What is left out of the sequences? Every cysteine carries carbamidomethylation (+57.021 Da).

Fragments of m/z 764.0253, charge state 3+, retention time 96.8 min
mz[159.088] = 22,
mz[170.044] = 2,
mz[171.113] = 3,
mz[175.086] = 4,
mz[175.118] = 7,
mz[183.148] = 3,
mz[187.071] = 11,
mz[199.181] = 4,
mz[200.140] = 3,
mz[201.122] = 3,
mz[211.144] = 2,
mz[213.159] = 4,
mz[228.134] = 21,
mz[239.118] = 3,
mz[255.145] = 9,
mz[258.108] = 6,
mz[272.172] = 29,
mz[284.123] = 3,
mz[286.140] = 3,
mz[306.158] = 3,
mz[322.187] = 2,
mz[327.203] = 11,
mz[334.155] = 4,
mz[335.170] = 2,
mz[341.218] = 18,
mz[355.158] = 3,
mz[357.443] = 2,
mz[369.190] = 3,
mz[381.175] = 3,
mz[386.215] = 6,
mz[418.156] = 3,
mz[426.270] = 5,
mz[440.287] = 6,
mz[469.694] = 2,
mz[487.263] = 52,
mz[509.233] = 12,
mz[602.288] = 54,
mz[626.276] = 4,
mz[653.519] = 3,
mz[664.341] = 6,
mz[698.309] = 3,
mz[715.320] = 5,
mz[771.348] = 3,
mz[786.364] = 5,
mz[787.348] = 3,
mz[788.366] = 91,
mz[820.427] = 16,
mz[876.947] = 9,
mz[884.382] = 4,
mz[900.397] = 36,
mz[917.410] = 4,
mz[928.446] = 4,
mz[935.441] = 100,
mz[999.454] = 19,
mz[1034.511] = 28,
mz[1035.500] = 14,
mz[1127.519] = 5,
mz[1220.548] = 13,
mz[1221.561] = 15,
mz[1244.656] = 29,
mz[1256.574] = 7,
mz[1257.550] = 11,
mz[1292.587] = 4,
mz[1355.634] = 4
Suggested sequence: APSWSWANVAGEVFWDTNPR
Certainty: confident
Modified residues: none
Error: -2.7 ppm
Cleavages seen: 13 of 19
Protein match: Heterokaryon incompatibility domain-containing protein (SMACR_09320, A0A8S8ZLB9)
Taxon: Sordaria macrospora
Precursor neutral mass: 2289.054 Da
Residues whose order the peaks leave open: A1-W6, A10-G11
Labelled peaks: 175.118 y1+; 272.172 y2+; 386.215 y3+; 487.263 y4+; 602.288 y5+; 788.366 y6+; 935.441 y7+; 1034.511 y8+; 715.320 b6+; 786.364 b7+; 900.397 b8+; 999.454 b9+; 1127.519 b11+; 1256.574 b12+; 1355.634 b13+; 255.145 y2-NH3+; 369.190 y3-NH3+; 771.348 y6-NH3+; 228.134 a3+; 171.113 internal-VA; 187.071 internal-GE; 258.108 internal-AGE; 286.140 internal-GEV; 306.158 internal-FW-CO; 334.155 internal-FW

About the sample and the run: The specimen is from Sordaria macrospora. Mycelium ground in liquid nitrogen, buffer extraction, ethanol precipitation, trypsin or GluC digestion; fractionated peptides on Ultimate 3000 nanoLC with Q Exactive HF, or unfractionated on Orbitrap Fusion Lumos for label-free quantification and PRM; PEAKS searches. Sample details: strain: R19027 (wild type); genotype: wild type; genome: PRJNA391581; material: mycelium; time: 7 days; medium: BMM liquid medium; method: trypsin digestion, pH 8. Protein digestion was performed with trypsin.